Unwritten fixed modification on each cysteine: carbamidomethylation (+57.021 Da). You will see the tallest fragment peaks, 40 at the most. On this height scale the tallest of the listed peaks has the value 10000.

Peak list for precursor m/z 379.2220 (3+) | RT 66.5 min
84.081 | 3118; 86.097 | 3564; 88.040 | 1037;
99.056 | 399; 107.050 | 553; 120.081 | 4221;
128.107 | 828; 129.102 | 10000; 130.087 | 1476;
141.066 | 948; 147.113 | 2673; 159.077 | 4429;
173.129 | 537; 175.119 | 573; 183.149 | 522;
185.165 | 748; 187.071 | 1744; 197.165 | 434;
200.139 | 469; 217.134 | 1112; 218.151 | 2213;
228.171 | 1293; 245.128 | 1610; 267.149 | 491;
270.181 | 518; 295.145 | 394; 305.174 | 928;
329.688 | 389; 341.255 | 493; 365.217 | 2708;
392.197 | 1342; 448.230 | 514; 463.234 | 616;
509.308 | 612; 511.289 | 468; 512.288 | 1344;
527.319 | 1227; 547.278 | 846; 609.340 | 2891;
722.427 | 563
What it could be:
#1 DAVKIPFFAK	very high, 99%
Chemical formula: C56H86N12O13; Bond coverage: 7 of 9; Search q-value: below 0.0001; Protein match: Dihydropyrimidine dehydrogenase [NADP(+)] (DPMN_064055, A0A9D4CCY5); Position in protein: 700-709
Matched peaks:
| m/z | ion |
|---|---|
| 84.081 | imm(K-17) |
| 86.097 | imm(L/I) |
| 88.040 | a1 |
| 120.081 | imm(F) |
| 129.102 | y1-18 |
| 130.087 | y1-17 |
| 147.113 | y1 |
| 159.077 | a2 |
| 187.071 | b2 |
| 200.139 | y2-18 |
| 217.134 | internal PF-28 |
| 218.151 | y2 |
| 228.171 | internal VK |
| 245.128 | internal PF |
| 267.149 | internal FF-28 |
| 295.145 | internal FF |
| 305.174 | y5^2 |
| 341.255 | internal VKI |
| 365.217 | y3 |
| 392.197 | internal PFF |
| 463.234 | internal PFFA |
| 509.308 | b5-18 |
| 512.288 | y4 |
| 527.319 | b5 |
| 609.340 | y5 |
| 722.427 | y6 |

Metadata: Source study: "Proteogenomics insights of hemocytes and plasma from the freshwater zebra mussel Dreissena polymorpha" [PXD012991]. organism=Dreissena polymorpha. Digestion was done with trypsin. Measured on Q Exactive.